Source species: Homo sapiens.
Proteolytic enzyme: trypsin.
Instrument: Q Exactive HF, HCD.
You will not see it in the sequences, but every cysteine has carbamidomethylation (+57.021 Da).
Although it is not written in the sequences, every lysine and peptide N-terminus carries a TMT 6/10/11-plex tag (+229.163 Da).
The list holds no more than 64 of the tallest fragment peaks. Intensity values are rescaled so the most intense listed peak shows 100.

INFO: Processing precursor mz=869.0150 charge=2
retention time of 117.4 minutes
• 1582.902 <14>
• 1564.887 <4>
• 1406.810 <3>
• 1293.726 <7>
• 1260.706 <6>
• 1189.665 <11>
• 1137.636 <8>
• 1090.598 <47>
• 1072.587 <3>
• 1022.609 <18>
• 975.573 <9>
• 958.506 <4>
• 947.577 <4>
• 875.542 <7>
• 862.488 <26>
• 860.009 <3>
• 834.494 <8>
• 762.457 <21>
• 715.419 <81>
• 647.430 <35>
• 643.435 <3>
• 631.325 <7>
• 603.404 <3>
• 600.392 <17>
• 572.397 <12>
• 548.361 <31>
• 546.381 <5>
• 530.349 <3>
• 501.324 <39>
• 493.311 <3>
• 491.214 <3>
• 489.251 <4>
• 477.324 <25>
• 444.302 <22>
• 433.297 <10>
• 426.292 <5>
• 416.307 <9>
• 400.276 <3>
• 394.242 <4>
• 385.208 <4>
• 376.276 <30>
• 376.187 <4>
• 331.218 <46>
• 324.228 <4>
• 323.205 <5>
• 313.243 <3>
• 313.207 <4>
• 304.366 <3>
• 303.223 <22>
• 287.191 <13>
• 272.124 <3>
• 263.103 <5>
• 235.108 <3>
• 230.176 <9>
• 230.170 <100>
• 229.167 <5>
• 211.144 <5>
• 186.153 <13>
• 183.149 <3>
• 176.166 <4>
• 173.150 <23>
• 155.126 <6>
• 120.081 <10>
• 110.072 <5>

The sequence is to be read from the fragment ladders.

The precursor sits at m/z 869.0150 with charge 2+, so the neutral mass is 1736.015 Da.

y ions, from the C-terminus, starting at water plus a proton (19.018):
y1 376.276: +357.258 = K(+229.16)
y2 477.324: +101.048 = T
y3 548.361: +71.037 = A
y4 647.430: +99.069 = V
y5 762.457: +115.027 = D
y6 875.542: +113.085 = L/I
y7 1022.609: +147.067 = F
y8 1137.636: +115.027 = D
y 1293.726: +156.090 = a gap, perhaps R, or G + V
y 1406.810: +113.084 = L/I
Final y -> MH+: 330.21 = T with the terminal +229.16

b ladder as read from the N-terminus, with a proton (1.007) as the base:
b1 331.218: +330.211 = T with the terminal +229.16
b2 444.302: +113.084 = L/I
b3 501.324: +57.022 = G
b4 600.392: +99.068 = V
b5 715.419: +115.027 = D
b6 862.488: +147.069 = F
b7 975.573: +113.085 = L/I
b8 1090.598: +115.025 = D
b9 1189.665: +99.067 = V
b10 1260.706: +71.041 = A
Interval from the last b ion to the full peptide (MH+ less H2O): 458.31 = a gap, perhaps K(+229.16) + T

TLGVDFIDVATK, calculated mass 1736.013 Da, is the peptide that was matched. Caveat: nothing in these steps tells L from I.

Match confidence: very strong, 99%
Interpreted peaks: [(230.170, "whole tag"), (715.419, "b5"), (1090.598, "b8"), (331.218, "b1"), (501.324, "b3"), (647.430, "y4"), (548.361, "y3"), (376.276, "y1"), (862.488, "b6"), (477.324, "y2"), (444.302, "b2"), (303.223, "a1"), (762.457, "y5"), (1022.609, "y7"), (600.392, "b4"), (572.397, "a4"), (1189.665, "b9"), (120.081, "imm F"), (975.573, "b7"), (416.307, "a2"), (834.494, "a6"), (1137.636, "y8"), (875.542, "y6"), (1293.726, "y10"), (1260.706, "b10"), (426.292, "b2-H2O"), (263.103, "internal-DF"), (376.187, "internal-DFI"), (947.577, "a7"), (385.208, "internal-LGVD"), (235.108, "internal-DF-CO"), (860.009, "precursor-H2O^2"), (1406.810, "y11"), (1072.587, "b8-H2O"), (272.124, "internal-GVD"), (491.214, "internal-DFID"), (530.349, "y3-H2O")]